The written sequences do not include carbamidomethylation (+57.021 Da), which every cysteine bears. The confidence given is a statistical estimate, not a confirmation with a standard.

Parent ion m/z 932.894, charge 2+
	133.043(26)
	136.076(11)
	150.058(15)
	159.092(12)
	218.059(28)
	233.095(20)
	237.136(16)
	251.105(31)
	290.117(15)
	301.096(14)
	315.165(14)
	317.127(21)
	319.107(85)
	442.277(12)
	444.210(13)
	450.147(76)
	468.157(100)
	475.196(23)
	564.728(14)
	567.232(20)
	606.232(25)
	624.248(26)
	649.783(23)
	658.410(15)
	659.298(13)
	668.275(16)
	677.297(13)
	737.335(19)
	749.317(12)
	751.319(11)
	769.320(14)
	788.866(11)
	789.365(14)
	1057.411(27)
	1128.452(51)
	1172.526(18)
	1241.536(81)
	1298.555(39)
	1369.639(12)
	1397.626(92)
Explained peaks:
150.058: y1
251.105: y2
468.157: y4
624.248: y6
737.335: y7
567.232: b5
668.275: b6
769.320: b7
1057.411: b9
1128.452: b10
564.728: b10++
1241.536: b11
1298.555: b12
649.783: b12++
1397.626: b13
233.095: y2-H2O
290.117: y3-H2O
450.147: y4-H2O
606.232: y6-H2O
751.319: b7-H2O
218.059: int CG
301.096: int CGT-H2O
317.127: int GVC
319.107: int CGT
133.043: imm(C(cam))
159.092: imm(W)
Top candidate: GWDAHTTCQALGVCGTM (near certain, 99%)
Formula: C76H117N23O26S3; Calculated mass: 1863.7702 Da; Backbone bonds with an ion: 10 of 16; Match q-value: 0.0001; Protein match: Pulmonary surfactant-associated protein B (SFTPB, P07988); Measured neutral mass: 1863.773 Da; Order not fixed by the main ion series: G1-H5, C8-Q9, C14-G15

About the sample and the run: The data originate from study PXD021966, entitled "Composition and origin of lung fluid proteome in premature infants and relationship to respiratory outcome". The sample was taken from Homo sapiens. Sample conditions: material: tracheal aspirate; clinical group: intubated premature infant with lung injury. The digesting enzyme was trypsin. Setup: Q Exactive, HCD.